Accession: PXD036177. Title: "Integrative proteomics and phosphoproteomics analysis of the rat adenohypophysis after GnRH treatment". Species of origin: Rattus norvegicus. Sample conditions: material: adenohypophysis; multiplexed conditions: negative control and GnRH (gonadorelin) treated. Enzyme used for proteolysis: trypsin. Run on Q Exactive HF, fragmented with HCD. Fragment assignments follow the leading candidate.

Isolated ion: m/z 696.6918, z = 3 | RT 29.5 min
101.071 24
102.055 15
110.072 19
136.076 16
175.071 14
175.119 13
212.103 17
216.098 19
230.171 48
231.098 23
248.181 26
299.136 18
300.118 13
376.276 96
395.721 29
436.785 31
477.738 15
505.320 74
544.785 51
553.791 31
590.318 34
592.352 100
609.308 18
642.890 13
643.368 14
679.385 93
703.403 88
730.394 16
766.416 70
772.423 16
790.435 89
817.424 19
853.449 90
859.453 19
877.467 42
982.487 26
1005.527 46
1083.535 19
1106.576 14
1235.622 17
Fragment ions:
101.071 imm Q
102.055 imm E
175.071 int SS
216.098 int SQ
230.171 tag ion
231.098 int TE
376.276 y1
505.320 y2
590.318 b3
592.352 y3
679.385 y4
703.403 b4
766.416 y5
772.423 b5-18
790.435 b5
853.449 y6
859.453 b6-18
877.467 b6
982.487 y7
1005.527 b7
1083.535 y8
1106.576 b8
1235.622 b9
Peptide call: [TMT6plex]-LC[Carbamidomethyl]SLSSQTESSSSEK[TMT6plex] (confident)
PTMs: a TMT 6/10/11-plex tag on the N-terminus, carbamidomethylation on C2 and a TMT 6/10/11-plex tag on K15; Monoisotopic mass: 2087.0458 Da; Error: +3.7 ppm; Matched intensity: 75%; Bond coverage: 12 of 14; Protein: HECT domain E3 ubiquitin protein ligase 4 (Hectd4, A0A8I5ZZM0); Location: 1809-1823; Organism: Rattus norvegicus; Precursor neutral mass: 2087.054 Da; Order not fixed by the main ion series: L1-S3